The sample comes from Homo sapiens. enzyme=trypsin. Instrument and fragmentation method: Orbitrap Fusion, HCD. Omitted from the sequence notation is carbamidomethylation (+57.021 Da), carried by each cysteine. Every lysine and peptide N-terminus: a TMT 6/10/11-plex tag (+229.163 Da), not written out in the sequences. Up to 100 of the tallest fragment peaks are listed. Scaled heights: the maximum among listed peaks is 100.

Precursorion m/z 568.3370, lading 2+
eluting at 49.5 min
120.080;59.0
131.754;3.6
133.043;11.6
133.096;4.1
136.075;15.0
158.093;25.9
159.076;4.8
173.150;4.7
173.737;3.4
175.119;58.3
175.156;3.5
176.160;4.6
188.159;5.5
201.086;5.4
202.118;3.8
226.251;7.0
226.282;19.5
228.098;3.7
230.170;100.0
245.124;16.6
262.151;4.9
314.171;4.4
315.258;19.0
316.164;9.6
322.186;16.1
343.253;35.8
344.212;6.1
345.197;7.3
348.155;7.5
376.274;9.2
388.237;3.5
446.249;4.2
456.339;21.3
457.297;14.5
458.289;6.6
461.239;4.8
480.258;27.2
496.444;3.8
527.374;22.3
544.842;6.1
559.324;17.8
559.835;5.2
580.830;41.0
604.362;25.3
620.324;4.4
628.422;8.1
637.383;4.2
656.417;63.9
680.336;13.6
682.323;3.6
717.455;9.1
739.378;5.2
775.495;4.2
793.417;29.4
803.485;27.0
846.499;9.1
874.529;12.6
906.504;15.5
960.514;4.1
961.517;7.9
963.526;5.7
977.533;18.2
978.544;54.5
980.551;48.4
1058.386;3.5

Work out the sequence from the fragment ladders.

Precursor m/z = 568.3370, charge = 2+, neutral mass = 1134.659 Da.

y-ion series, C-terminus onward, starting at 19.018 (water plus a proton):
y1 175.119: +156.101 = R
y2 262.151: +87.032 = S
y4 480.258: +218.107 = a gap, perhaps A + F
y6 680.336: +200.078 = a gap, perhaps A + E
y7 793.417: +113.081 = L/I
The whole peptide (MH+) lies 342.25 above the last y ion, matching L/I with the terminal +229.16

b-ion series, N-terminus onward, starting at 1.007 (a proton):
b1 343.253: +342.246 = L/I with the terminal +229.16
b2 456.339: +113.086 = L/I
b3 527.374: +71.035 = A
b4 656.417: +129.043 = E
b5 803.485: +147.068 = F
b6 874.529: +71.044 = A
How far from the last b ion to MH+ minus water? 243.13 = a gap, perhaps R + S

Matched to LLAEFASR, 1134.660 Da calc. The mass differences alone cannot distinguish L from I.

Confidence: 99%
Identified fragments: 120.080 (immonium F); 158.093 (y1-NH3); 159.076 (internal AS); 175.119 (y1); 201.086 (internal AE); 230.170 (tag ion); 245.124 (y2-NH3); 262.151 (y2); 314.171 (internal LAE); 315.258 (a1); 316.164 (y3-NH3); 343.253 (b1); 348.155 (internal AEF); 456.339 (b2); 461.239 (internal LAEF); 480.258 (y4); 527.374 (b3); 628.422 (a4); 656.417 (b4); 680.336 (y6); 775.495 (a5); 793.417 (y7); 803.485 (b5); 874.529 (b6)